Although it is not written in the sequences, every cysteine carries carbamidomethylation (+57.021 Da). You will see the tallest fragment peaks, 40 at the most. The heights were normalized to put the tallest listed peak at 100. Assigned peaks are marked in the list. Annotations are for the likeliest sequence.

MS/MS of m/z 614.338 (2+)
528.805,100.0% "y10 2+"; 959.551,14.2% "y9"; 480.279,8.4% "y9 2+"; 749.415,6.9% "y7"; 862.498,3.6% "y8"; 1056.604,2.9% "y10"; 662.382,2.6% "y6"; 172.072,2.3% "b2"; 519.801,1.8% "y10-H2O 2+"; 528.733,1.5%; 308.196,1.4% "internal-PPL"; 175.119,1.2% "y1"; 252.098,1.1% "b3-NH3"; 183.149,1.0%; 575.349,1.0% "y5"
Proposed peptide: GNPPLSSTVTVR
How sure: very strong, 99%
Modifications: none
Formula: C52H90N16O18
Calculated monoisotopic mass: 1226.6619 Da
Matched intensity: 98%
Bond coverage: 7 of 11
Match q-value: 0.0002
Precursor neutral mass: 1226.661 Da
Order not fixed by the main ion series: G1-N2, T8-V11

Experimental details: The sample: run type: standard; material: synthetic tryptic peptide pool. Spectra were recorded on Orbitrap Fusion ETD using HCD fragmentation. Origin: chemical peptide synthesis.